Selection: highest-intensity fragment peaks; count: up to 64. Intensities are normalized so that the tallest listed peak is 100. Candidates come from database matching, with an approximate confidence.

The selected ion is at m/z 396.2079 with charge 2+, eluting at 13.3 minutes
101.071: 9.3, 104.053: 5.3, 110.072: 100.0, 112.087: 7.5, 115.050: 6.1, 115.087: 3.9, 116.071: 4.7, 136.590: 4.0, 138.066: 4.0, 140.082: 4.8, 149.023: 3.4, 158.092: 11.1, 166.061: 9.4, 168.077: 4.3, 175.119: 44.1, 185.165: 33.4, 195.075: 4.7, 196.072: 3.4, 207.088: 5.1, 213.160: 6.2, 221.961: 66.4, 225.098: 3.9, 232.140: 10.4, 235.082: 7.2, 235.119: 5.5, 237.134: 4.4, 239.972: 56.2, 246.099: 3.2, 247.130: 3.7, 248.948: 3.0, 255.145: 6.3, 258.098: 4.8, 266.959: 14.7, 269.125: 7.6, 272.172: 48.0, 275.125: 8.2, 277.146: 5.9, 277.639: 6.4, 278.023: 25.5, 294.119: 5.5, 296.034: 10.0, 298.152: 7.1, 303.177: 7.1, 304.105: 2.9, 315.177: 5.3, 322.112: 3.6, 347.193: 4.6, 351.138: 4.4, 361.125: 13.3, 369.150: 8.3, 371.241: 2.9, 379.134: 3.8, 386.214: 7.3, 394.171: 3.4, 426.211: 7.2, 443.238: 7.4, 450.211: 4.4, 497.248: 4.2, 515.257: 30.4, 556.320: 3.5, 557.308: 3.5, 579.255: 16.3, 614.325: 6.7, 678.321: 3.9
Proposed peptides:
* LVEM(+15.99)GAR (0.98)
Elemental formula: C32H58N10O11S; Mass error: +0.7 ppm; Order not fixed by the main ion series: G5-A6
Peak labels:
104.053 → M immonium
112.087 → R-NH3 immonium
158.092 → y1-NH3
175.119 → y1
185.165 → a2
213.160 → b2
303.177 → y3
386.214 → y4-CH4SO
450.211 → y4
515.257 → y5-CH4SO
579.255 → y5
614.325 → y6-CH4SO
678.321 → y6

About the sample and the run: Proteins were cut into peptides with trypsin. Which instrument and fragmentation? Q Exactive HF and HCD.